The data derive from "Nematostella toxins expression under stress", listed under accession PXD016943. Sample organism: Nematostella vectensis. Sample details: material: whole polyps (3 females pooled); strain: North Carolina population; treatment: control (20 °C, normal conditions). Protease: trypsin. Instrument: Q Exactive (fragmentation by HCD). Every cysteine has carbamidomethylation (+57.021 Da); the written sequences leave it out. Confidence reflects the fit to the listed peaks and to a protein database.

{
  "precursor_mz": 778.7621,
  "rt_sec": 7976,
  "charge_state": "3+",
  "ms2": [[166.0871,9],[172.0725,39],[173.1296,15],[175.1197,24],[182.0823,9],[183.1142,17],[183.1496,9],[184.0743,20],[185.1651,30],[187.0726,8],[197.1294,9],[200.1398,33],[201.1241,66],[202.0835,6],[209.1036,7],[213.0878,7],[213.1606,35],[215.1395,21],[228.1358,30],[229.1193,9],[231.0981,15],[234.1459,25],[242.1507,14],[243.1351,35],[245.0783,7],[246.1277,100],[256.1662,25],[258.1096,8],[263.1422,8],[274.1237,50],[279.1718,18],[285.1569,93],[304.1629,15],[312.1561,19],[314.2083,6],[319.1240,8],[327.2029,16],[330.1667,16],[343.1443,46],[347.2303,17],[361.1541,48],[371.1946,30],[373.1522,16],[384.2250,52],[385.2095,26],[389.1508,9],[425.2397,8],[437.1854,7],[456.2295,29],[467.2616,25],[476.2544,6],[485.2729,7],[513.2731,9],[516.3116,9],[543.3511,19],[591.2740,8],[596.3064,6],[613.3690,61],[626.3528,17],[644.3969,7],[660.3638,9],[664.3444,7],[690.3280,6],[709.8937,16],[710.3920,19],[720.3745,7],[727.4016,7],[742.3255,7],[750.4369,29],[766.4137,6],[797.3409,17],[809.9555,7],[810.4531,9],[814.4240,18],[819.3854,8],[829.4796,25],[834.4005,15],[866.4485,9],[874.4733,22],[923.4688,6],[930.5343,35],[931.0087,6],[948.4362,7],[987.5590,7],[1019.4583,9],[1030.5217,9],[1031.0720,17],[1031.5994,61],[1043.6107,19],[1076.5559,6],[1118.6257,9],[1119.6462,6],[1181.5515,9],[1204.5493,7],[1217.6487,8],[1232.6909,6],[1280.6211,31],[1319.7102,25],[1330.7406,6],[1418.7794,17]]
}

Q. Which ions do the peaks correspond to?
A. 175.1197 -> y1, 304.1629 -> y2, 516.3116 -> y4, 613.3690 -> y5, 750.4369 -> y6, 1031.5994 -> y9, 1118.6257 -> y10, 1232.6909 -> y11, 1319.7102 -> y12, 660.3638 -> y12^2, 1418.7794 -> y13, 709.8937 -> y13^2, 809.9555 -> y15^2, 874.4733 -> y16^2, 931.0087 -> y17^2, 987.5590 -> y18^2, 1031.0720 -> y19^2, 274.1237 -> b2, 361.1541 -> b3, 343.1443 -> b3-H2O, 456.2295 -> b4-H2O, 246.1277 -> a2, 312.1561 -> LES-H2O internal, 314.2083 -> LSI internal, 330.1667 -> LES internal, 710.3920 -> y13^2 13C, 810.4531 -> y15^2 13C

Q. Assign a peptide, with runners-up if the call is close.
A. {"CLSILESIVSNSPALHPLVER": "near certain, 99%"}

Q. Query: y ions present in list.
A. y1, y2, y4, y5, y6, y9, y10, y11, y12, y13, y15, y16, y17, y18 and y19.